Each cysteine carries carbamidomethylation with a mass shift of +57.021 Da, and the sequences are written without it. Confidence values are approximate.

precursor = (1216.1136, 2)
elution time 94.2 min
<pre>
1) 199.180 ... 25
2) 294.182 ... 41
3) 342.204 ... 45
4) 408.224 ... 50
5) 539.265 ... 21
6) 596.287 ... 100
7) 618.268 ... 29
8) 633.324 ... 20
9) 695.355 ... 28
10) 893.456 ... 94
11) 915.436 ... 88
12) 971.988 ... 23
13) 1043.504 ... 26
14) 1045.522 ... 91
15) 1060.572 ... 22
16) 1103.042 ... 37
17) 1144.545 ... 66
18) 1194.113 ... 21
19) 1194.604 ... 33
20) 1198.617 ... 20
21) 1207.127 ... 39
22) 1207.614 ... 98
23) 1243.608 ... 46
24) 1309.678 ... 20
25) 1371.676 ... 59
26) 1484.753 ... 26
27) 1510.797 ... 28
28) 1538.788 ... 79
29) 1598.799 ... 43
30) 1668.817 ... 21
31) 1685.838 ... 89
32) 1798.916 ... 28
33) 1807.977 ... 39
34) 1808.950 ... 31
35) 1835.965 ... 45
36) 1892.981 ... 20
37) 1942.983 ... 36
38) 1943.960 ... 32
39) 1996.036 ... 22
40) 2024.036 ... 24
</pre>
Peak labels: nothing assigned
Top hit: no peptide assigned

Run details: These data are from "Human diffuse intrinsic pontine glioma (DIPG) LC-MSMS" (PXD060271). Taxonomy: Homo sapiens. The sample was digested using trypsin. The peptide ions were fragmented by HCD; the mass spectrometer was Q Exactive HF.